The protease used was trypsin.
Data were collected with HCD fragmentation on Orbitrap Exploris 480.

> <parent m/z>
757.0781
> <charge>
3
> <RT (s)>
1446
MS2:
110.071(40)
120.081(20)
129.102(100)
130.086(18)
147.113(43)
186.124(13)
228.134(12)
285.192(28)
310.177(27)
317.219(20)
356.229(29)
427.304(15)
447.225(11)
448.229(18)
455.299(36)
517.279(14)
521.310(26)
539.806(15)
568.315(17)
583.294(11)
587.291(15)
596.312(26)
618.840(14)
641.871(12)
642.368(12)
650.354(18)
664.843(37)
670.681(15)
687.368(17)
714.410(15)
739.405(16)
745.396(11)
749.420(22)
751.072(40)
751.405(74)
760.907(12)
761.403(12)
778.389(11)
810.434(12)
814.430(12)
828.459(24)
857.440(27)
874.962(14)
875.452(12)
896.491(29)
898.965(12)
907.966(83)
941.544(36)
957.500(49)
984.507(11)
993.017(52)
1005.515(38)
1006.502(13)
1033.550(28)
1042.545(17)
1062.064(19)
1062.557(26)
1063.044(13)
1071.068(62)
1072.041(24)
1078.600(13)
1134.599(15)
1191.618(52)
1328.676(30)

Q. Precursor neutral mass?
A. Mass (neutral) 2268.212 Da, computed as (m/z − 1.00728) × 3.

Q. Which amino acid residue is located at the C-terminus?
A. Lysine, K.

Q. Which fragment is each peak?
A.
- 147.113: y1 +K
- 317.219: y3 +GI
- 521.310: y5 +GF
- 650.354: y6 +E
- 749.420: y7 +V
- 896.491: y8 +F
- 1033.550: y9 +H
- 517.279: y9 2+
- 1134.599: y10 +T
- 1191.618: y11 +G
- 596.312: y11 2+
- 1328.676: y12 +H
- 664.843: y12 2+
- 857.440: y16 2+
- 907.966: y17 2+ +T
- 957.500: y18 2+ +V
- 993.017: y19 2+ +A
- 1042.545: y20 2+ +V
- 1071.068: y21 2+ +G
- 186.124: b2 +KG
- 285.192: b3 +V
- 356.229: b4 +A
- 455.299: b5 +V
- 714.410: b8 +TSA
- 828.459: b9 +N
- 941.544: b10 +I
- 1078.600: b11 +H
- 539.806: b11 2+
- 568.315: b12 2+ +G
- 618.840: b13 2+ +T
- 687.368: b14 2+ +H
- 760.907: b15 2+ +F
- 810.434: b16 2+ +V
- 874.962: b17 2+ +E
- 1005.515: b20 2+ +GFG
- 1062.064: b21 2+ +I
- 129.102: y1-H2O
- 130.086: y1-NH3
- 898.965: y17-H2O 2+
- 984.507: y19-NH3 2+
- 1062.557: y21-NH3 2+
- 427.304: a5
- 751.072: prec-H2O 3+
- 751.405: prec-NH3 3+
- 228.134: int NI
- 110.071: immonium H
- 120.081: immonium F
- 761.403: b15 2+ 13C

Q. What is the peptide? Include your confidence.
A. KGVAVTSANIHGTHFVEGFGIK - 99%

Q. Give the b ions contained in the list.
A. b2, b3, b4, b5, b8, b9, b10, b11, b12, b13, b14, b15, b16, b17, b20 and b21.